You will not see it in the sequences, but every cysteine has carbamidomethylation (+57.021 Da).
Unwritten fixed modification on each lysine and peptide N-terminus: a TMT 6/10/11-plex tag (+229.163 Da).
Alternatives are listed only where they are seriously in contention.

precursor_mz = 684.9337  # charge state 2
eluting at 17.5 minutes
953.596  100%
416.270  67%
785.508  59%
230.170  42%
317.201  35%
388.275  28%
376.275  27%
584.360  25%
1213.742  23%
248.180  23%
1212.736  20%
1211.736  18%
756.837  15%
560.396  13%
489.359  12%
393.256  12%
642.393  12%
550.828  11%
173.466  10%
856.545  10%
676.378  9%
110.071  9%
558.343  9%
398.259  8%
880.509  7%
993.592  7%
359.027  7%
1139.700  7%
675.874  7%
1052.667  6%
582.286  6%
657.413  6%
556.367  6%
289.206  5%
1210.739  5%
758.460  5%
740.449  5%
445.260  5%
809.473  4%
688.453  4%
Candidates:
- SVPAPQALK [99%]
Mods: only the fixed ones
Elemental formula: C57[13C]8H111N13[15N]2O16
Mass error: -1.0 ppm
Intensity explained: 70%
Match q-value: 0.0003
Organism: Chaetomium thermophilum
Marked peaks: 230.170 [tag ion] | 289.206 [a1] | 317.201 [b1] | 376.275 [y1] | 388.275 [a2] | 393.256 [y5^2] | 398.259 [b2-H2O] | 416.270 [b2] | 489.359 [y2] | 556.367 [a4] | 560.396 [y3] | 584.360 [b4] | 688.453 [y4] | 785.508 [y5] | 809.473 [b6] | 856.545 [y6] | 880.509 [b7] | 953.596 [y7] | 993.592 [b8] | 1052.667 [y8]

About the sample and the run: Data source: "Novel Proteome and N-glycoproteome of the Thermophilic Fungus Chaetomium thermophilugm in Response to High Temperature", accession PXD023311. The sample comes from Thermochaetoides thermophila. Recorded for this sample: strain: CGMCC 3.17990; material: mycelium; medium: CCM medium; time: 3 days growth; temperature: 30, 50 and 55 °C mixed in one TMT set; fraction: 18. Proteins were proteolysed with trypsin. Peptides were fragmented with HCD and the spectra were recorded on Q Exactive Plus.